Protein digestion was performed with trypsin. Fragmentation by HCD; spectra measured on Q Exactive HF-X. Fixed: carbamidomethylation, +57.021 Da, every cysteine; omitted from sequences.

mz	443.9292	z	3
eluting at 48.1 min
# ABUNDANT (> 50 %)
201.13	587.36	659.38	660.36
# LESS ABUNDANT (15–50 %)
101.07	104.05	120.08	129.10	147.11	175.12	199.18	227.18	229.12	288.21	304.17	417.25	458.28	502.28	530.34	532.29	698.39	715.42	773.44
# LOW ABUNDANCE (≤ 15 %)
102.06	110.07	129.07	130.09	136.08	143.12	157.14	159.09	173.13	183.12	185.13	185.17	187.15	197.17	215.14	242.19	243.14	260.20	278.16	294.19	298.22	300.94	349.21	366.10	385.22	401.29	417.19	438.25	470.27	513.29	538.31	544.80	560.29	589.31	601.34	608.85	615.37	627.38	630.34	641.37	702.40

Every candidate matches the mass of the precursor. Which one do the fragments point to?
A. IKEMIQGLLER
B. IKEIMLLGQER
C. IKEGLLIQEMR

A
The matched b and y ions number 11 for A, 7 for B and 4 for C.

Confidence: high, 99%
Assigned peaks:
ion	m/z
y1 +R	175.12
y2 +E	304.17
y3 +L	417.25
y4 +L	530.34
y5 +G	587.36
y6 +Q	715.42
y9(2+) +EMI	544.80
y10(2+) +K	608.85
b2 +IK	242.19
b4 +EM	502.28
b5 +I	615.37
y6-17	698.39
y6-18(2+)	349.21
p-17(3+)	438.25
imm. Q	101.07
imm. E	102.06
imm. M	104.05